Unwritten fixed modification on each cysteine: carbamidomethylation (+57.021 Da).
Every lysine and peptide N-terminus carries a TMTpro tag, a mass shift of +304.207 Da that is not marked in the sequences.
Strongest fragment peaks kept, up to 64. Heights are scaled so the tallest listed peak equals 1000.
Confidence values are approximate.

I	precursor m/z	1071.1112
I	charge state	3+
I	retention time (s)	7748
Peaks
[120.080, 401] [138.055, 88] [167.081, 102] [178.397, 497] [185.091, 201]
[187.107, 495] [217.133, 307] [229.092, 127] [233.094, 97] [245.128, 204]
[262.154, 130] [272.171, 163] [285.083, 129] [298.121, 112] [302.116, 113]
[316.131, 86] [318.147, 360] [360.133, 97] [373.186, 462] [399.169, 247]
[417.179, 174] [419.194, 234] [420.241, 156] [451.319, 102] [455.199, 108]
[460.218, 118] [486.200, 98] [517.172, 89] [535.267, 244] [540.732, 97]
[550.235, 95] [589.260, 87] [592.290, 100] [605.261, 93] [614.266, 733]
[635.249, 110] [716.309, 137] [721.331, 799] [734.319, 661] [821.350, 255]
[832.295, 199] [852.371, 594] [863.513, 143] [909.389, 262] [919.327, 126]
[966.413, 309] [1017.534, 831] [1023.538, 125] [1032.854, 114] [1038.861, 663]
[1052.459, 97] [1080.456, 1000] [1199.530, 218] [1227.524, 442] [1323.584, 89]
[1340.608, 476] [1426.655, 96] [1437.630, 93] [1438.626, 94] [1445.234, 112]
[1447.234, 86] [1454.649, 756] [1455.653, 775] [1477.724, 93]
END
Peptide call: DDGEMGGNFLNPFQSESYSPSMTMS(+79.97)V (prob. 0.99)
Molecular formula: C127[13C]7H201N30[15N]2O51PS3; Monoisotopic mass: 3210.3194 Da; Explained intensity: 71%; Bonds covered: 15 of 25; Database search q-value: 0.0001; From protein: Single-stranded DNA-binding protein 2 (SSBP2, P81877); Taxon: Homo sapiens; Order not fixed by the main ion series: P12-Y18, P20-M22, T23-M24, S25-V26
Fragment ions:
- 120.080: Imm-F
- 167.081: internal SP-H2O
- 185.091: internal SP
- 187.107: y2-H3PO4
- 217.133: internal PF-CO
- 229.092: internal GGN
- 233.094: internal MT
- 245.128: internal PF
- 285.083: y2
- 298.121: internal PSM-H2O
- 316.131: internal PSM
- 318.147: y3-H3PO4
- 360.133: internal MGGN
- 373.186: internal PFQ
- 417.179: internal PSMT
- 419.194: y4-H3PO4
- 420.241: b1
- 460.218: internal PFQS
- 517.172: y4
- 535.267: b2
- 550.235: y5-H3PO4
- 589.260: internal PFQSE
- 592.290: b3
- 721.331: b4
- 734.319: y7-H3PO4
- 821.350: y8-H3PO4
- 832.295: y7
- 852.371: b5
- 909.389: b6
- 919.327: y8
- 966.413: b7
- 1052.459: a8
- 1080.456: b8
- 1199.530: a9
- 1227.524: b9
- 1323.584: b10-NH3
- 1340.608: b10
- 1426.655: a11
- 1437.630: b11-NH3
- 1438.626: b11-NH3 13C
- 1454.649: b11
- 1455.653: b11 13C

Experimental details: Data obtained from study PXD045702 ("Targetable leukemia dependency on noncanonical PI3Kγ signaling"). The sample material stems from Homo sapiens. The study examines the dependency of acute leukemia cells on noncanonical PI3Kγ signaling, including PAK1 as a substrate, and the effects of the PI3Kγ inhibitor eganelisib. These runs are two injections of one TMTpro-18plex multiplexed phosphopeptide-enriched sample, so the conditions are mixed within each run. Urea lysis, reduction/alkylation, LysC/trypsin digestion, TMTpro-18plex labelling, Fe-NTA phosphopeptide enrichment (mini-phos), StageTip desalting; nanoLC on Accucore C18 column, Orbitrap Fusion Lumos with FAIMSpro, high-resolution MS2. Recorded for this sample: extract: phosphopeptide enrichment (Fe-NTA). Digestion protease: trypsin. The fragmentation method was HCD, and the measurements were made on Orbitrap Fusion Lumos.